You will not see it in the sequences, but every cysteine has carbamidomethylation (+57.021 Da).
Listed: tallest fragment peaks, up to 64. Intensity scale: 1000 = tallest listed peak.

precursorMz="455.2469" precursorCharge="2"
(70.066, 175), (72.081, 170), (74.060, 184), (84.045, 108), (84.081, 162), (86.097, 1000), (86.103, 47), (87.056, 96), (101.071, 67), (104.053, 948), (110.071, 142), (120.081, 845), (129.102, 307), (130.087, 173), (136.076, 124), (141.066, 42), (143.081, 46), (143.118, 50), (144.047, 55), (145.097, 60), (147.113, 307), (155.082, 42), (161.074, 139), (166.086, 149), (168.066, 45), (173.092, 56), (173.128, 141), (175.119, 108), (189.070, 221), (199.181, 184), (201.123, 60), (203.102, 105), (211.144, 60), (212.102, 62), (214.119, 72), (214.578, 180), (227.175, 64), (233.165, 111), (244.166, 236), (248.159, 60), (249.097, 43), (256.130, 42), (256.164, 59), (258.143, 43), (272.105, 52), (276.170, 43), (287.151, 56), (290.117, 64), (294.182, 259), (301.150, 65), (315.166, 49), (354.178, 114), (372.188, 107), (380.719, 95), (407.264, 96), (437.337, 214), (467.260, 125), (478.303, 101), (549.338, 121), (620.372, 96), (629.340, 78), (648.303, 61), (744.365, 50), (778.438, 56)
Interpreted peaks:
147.113 y1 +K
294.182 y2 +F
407.264 y3 +L
478.303 y4 +A
549.338 y5 +A
620.372 y6 +A
778.438 y8 +GT
189.070 b2 +MG
290.117 b3 +T
129.102 y1-H2O
130.087 y1-NH3
276.170 y2-H2O
380.719 y8-H2O++
272.105 b3-H2O
161.074 a2
143.081 int(AA)
145.097 int(TA-CO)
155.082 int(TA-H2O)
173.092 int(TA)
214.119 int(AAA)
256.164 int(AAL)
301.150 int(GTAA)
315.166 int(TAAA)
74.060 Imm-T
84.081 Imm-K-NH3
86.097 Imm-L/I
104.053 Imm-M
120.081 Imm-F
Best match: MGTAAALFK - 99%
Mods: none | Molecular formula: C41H68N10O11S | Monoisotopic mass: 908.4790 Da | Mass error: +0.3 ppm | Explained intensity: 62% | Bond coverage: 8 of 8 | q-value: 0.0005 | Organism: Mus musculus | Precursor neutral mass: 908.479 Da

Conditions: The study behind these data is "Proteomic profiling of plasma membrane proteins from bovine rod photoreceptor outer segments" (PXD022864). The study's record names Bos taurus and Mus musculus. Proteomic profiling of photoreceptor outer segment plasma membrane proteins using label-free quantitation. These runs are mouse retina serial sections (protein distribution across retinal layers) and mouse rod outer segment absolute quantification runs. The sample: material: retina serial section; section number: 4. Proteins were proteolysed with trypsin. Which instrument and fragmentation? Q Exactive HF and HCD.